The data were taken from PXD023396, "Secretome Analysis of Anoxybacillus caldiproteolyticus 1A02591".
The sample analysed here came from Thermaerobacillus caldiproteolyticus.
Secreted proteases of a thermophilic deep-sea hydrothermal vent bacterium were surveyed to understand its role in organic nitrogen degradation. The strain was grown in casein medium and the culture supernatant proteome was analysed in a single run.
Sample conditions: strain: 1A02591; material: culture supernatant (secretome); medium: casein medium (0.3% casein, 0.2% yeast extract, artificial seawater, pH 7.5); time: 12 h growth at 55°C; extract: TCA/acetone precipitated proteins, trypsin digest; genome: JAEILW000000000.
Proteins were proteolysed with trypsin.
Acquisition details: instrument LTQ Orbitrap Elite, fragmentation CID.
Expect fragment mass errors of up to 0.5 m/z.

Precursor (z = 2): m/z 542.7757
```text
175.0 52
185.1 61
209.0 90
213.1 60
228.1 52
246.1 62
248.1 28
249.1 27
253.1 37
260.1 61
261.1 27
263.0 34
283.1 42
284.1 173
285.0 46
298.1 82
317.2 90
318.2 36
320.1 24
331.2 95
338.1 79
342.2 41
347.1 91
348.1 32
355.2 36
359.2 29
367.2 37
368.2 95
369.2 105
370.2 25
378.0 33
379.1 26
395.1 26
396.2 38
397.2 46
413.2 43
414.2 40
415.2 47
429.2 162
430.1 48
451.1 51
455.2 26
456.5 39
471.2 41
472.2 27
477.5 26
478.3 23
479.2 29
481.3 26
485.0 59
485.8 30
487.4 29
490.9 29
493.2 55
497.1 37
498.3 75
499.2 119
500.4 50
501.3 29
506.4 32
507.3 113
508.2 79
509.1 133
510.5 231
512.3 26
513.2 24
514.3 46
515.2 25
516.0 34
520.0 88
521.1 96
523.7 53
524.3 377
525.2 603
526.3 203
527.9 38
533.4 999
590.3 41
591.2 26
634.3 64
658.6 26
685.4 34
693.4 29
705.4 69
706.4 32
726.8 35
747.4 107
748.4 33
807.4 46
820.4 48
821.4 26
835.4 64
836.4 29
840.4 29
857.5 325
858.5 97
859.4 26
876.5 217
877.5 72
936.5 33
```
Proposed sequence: AHEIIENMK (0.98)
Modified residues: none | Theoretical neutral mass: 1083.5383 Da | Error: -1.3 ppm | Bonds covered: 7 of 8 | From protein: Iron complex transport system substrate-binding protein (HNR31_000026, A0A7V9Z3A2) | Organism: Thermaerobacillus caldiproteolyticus | Observed mass: 1083.537 Da
What each peak is:
y4 521.1
y5 634.3
y6 747.4
y7 876.5
y8^2 507.3
b2 209.0
b3 338.1
b4 451.1
b6 693.4
b6^2 347.1
b7 807.4
b3-H2O 320.1
precursor-H2O^2 533.4
y6 iso1 748.4
y7 iso1 877.5